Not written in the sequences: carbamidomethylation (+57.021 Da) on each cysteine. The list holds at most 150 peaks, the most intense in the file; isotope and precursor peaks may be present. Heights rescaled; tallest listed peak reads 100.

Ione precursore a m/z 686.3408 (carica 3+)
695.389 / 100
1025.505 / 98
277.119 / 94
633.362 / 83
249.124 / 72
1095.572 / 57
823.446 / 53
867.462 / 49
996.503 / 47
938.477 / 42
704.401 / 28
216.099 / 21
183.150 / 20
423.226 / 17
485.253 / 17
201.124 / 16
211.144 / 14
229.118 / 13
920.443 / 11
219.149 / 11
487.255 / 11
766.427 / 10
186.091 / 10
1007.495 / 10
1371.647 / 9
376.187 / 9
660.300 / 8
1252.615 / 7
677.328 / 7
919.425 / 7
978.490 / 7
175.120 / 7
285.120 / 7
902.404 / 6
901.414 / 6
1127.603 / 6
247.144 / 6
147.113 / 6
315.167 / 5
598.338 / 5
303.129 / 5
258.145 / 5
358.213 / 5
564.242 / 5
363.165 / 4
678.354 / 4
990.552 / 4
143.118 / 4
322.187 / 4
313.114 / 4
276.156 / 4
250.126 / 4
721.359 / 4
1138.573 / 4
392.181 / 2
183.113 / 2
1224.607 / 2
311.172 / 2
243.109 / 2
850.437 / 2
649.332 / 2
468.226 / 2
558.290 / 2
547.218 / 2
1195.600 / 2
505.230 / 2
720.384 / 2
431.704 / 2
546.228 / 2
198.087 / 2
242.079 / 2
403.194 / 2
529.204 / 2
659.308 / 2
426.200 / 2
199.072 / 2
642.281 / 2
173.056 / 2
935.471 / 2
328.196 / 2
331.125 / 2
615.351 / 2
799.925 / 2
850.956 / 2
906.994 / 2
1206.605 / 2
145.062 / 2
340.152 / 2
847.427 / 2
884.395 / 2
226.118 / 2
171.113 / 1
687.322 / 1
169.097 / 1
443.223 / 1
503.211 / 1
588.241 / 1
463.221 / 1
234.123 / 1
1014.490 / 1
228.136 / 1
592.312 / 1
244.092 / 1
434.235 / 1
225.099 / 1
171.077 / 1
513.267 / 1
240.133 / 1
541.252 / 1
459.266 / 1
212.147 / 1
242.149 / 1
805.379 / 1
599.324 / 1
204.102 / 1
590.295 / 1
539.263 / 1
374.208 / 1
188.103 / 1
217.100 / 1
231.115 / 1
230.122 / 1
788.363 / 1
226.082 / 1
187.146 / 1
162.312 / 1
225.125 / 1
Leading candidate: TNFSGGIQGGISN[+0.9840]GAPIYFR, probability 0.99
Mods: deamidation on N13 | Elemental formula: C92H137N25O29 | Calculated mass: 2056.0014 Da | Error: -0.4 ppm
Fragment ions: y1 at 175.120 | a2 at 188.103 | b2-H2O at 198.087 | b2-NH3 at 199.072 | b2 at 216.099 | b2 iso1 at 217.100 | int(GAP) at 226.118 | int(GGI) at 228.136 | int(GIS-H2O) at 240.133 | int(QGG) at 243.109 | int(N[+0.9840]GA) at 244.092 | int(GIS) at 258.145 | int(SGGI) at 315.167 | y2 at 322.187 | int(SN[+0.9840]GA) at 331.125 | b3 at 363.165 | int(PIY) at 374.208 | y3-NH3 at 468.226 | y3 at 485.253 | b6-H2O at 546.228 | b6-NH3 at 547.218 | b6 at 564.242 | y4 at 598.338 | a7 at 649.332 | b7-H2O at 659.308 | b7-NH3 at 660.300 | b7 at 677.328 | y5-NH3 at 678.354 | y5 at 695.389 | y6 at 766.427 | b8-NH3 at 788.363 | b8 at 805.379 | y7 at 823.446 | b10-H2O at 901.414 | b10-NH3 at 902.404 | b10 at 919.425 | y8 at 938.477 | y19++ at 978.490 | y9-H2O at 1007.495 | b11-H2O at 1014.490 | y9 at 1025.505 | y10 at 1138.573 | y11 at 1195.600 | y12 at 1252.615

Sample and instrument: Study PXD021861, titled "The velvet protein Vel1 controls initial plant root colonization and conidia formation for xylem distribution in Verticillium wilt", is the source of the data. Material from Verticillium dahliae JR2 was analysed. The study characterises the four velvet proteins of the plant-pathogenic fungus Verticillium dahliae (Vel1, Vel2, Vel3, Vos1) in development, secondary metabolism and tomato infection. For the proteomics part, GFP-tagged velvet proteins were affinity-purified from vegetative mycelium with GFP-Trap beads and compared with free GFP and wild-type controls to find interaction partners. Recorded for this sample: strain: JR2; material: mycelium; medium: potato dextrose medium; time: 72 h growth; extract: GFP-Trap affinity pull-down. The peptides result from digestion with trypsin. Measurements were performed with Q Exactive HF as the instrument. Processing: isotope clusters collapsed and converted to charge 1; other peaks left as measured.